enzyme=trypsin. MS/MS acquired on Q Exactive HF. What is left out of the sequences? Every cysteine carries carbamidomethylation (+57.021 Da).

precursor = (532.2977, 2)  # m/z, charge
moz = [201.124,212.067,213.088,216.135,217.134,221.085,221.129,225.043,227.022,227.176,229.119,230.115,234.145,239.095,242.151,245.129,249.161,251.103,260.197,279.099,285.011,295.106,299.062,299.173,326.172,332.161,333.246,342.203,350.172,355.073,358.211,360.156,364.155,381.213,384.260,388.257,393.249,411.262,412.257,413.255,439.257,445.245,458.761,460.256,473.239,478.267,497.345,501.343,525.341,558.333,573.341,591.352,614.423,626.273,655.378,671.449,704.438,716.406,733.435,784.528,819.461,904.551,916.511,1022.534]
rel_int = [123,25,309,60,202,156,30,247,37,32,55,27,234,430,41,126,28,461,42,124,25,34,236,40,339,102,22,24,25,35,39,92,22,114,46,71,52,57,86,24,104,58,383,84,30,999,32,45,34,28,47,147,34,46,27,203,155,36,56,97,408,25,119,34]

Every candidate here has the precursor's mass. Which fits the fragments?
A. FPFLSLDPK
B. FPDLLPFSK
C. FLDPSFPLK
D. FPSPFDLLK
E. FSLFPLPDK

B; FPDLLPFSK. Per candidate, the matched b and y ions number 4 for A, 11 for B, 5 for C, 6 for D and 3 for E.

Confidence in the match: very strong, 99%
Annotation:
- internal DL-CO, 201.124
- internal PD, 213.088
- y(2)-H2O, 216.135
- a(2), 217.134
- internal LL, 227.176
- internal DL, 229.119
- y(2), 234.145
- b(2), 245.129
- internal PDL, 326.172
- a(3), 332.161
- internal DLL, 342.203
- internal LPF, 358.211
- b(3), 360.156
- y(3), 381.213
- internal PDLL, 439.257
- a(4), 445.245
- y(8)++, 458.761
- y(4)-H2O, 460.256
- b(4), 473.239
- y(4), 478.267
- y(5)-H2O, 573.341
- y(5), 591.352
- y(6), 704.438
- y(7), 819.461
- y(8), 916.511